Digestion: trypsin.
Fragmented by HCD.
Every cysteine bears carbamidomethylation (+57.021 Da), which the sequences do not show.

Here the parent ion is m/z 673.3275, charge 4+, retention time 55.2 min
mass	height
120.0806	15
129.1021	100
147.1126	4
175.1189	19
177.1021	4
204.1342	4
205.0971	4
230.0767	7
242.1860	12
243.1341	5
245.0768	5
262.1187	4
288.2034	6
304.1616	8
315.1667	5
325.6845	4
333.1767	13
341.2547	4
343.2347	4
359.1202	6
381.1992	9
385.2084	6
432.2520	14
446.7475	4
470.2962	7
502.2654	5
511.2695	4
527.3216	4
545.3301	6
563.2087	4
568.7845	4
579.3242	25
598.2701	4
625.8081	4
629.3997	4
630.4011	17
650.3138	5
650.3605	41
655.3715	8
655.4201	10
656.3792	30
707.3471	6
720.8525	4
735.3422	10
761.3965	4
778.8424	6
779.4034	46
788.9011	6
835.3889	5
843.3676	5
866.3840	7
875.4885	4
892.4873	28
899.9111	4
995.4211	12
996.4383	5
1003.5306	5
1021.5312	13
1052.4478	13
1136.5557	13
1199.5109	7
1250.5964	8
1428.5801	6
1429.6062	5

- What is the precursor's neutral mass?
  2689.281 Da, found by subtracting 1.00728 from the m/z and multiplying the difference by 4.

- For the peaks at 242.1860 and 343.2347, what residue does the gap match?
  Observed 101.0487, residue mass 101.0477, matched to threonine (T).

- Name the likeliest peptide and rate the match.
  {"IKTADRQYMEGFNDELEAFKER": "secure"}

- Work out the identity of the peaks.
  y6	779.4034
y5	650.3605
y7	892.4873
y4	579.3242
y1	175.1189
F immonium	120.0806
y3	432.2520
y9	1136.5557
y8	1021.5312
b2	242.1860
y6-H2O++	381.1992
y10	1250.5964
y2	304.1616
ND internal	230.0767
NDE internal	359.1202
DE internal	245.0768
b14++	835.3889
y8-H2O	1003.5306
EL internal	243.1341
y8-H2O++	502.2654
GF-CO internal	177.1021
y9++	568.7845
y5++	325.6845
y10++	625.8081
y7++	446.7475
b12++	720.8525
b15++	899.9111
y8++	511.2695
FN internal	262.1187
GF internal	205.0971
y6-H2O	761.3965
b3	343.2347